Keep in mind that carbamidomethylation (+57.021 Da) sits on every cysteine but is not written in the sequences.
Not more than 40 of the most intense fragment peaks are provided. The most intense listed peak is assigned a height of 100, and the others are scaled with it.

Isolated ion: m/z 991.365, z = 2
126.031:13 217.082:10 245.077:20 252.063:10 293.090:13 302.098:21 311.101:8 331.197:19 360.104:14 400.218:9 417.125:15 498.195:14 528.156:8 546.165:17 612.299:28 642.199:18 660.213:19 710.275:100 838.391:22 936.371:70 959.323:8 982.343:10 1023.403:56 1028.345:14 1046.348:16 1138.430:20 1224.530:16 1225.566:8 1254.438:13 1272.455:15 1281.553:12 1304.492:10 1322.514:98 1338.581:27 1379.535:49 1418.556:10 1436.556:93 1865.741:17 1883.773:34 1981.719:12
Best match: DEDGEGGPSDSPEPDS(+79.97)PSK
ID confidence: 98%
Modified residues: phosphorylation on S16
Chemical formula: C75H113N20O41P
Calculated mass: 1980.7110 Da
Intensity explained: 89%
Bonds covered: 12 of 18
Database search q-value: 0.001
From protein: Class II aldolase/adducin N-terminal domain-containing protein (A0A913WXE9)
Position in protein: 563-581
Protein's organism: Exaiptasia diaphana
What each peak is:
ion	m/z
a2	217.082
b2	245.077
internal EDG	302.098
y3	331.197
b3	360.104
y4-H3PO4	400.218
b4	417.125
y4	498.195
b5-H2O	528.156
b5	546.165
y6-H3PO4	612.299
b7-H2O	642.199
b7	660.213
y6	710.275
y8-H3PO4	838.391
y8	936.371
b10	959.323
y9	1023.403
b11-H2O	1028.345
b11	1046.348
y10	1138.430
y12-H3PO4	1224.530
b13-H2O	1254.438
b13	1272.455
y13-H3PO4	1281.553
y12-H2O	1304.492
y12	1322.514
y14-H3PO4	1338.581
y13	1379.535
y14-H2O	1418.556
y14	1436.556
prec	1981.719

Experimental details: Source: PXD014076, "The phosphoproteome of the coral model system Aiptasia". Sample source (organism): Exaiptasia diaphana. Sample conditions: material: whole anemones; extract: TiO2 phosphopeptide enrichment after high pH fractionation. Proteolytic enzyme: trypsin. Peaks come from MaxQuant's processed lists, in which most multiply charged fragments are given as 1+.